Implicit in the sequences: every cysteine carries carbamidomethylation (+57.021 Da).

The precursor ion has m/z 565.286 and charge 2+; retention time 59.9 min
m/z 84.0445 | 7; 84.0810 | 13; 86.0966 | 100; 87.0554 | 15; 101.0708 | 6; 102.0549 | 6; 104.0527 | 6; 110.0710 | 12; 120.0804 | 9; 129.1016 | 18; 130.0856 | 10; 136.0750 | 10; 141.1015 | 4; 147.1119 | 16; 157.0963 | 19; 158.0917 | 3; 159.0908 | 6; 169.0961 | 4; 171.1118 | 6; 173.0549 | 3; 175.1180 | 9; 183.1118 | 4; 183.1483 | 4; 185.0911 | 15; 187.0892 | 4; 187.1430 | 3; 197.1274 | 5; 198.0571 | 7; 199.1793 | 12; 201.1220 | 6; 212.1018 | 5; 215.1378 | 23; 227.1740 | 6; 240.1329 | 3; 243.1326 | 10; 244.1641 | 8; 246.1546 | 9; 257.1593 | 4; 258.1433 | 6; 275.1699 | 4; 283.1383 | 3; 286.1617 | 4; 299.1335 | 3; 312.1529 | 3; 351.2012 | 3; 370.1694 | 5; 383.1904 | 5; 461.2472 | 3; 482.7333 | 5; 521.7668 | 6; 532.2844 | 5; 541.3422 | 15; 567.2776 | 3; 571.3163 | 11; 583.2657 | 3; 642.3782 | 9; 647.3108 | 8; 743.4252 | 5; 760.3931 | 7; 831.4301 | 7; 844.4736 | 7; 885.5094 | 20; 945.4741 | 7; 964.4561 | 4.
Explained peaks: 147.1119 [y1] | 275.1699 [y2] | 461.2472 [y3] | 532.2844 [y4] | 647.3108 [y5] | 760.3931 [y6] | 831.4301 [y7] | 945.4741 [y8] | 521.7668 [y9²⁺] | 185.0911 [b2] | 299.1335 [b3] | 370.1694 [b4] | 129.1016 [y1-H2O] | 130.0856 [y1-NH3] | 257.1593 [y2-H2O] | 258.1433 [y2-NH3] | 157.0963 [a2] | 283.1383 [PNA internal] | 84.0445 [immonium Q-NH3] | 84.0810 [immonium K-NH3] | 86.0966 [immonium L/I] | 87.0554 [immonium N] | 101.0708 [immonium Q] | 159.0908 [immonium W]
Potential peptides:
* SPNALDAWQK (prob. 0.99)
Modified residues: none | Chemical formula: C50H76N14O16 | Calculated mass: 1128.5564 Da | Explained intensity: 51% | Protein's organism: Sparus aurata | Neutral mass: 1128.557 Da | Order taken from the database: none

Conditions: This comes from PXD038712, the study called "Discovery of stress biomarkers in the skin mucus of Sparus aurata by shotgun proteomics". The analysed material came from Sparus aurata. Recorded for this sample: material: skin mucus; treatment: hypoxia. Peptides were generated by digestion with trypsin. Analysis was carried out on Q Exactive.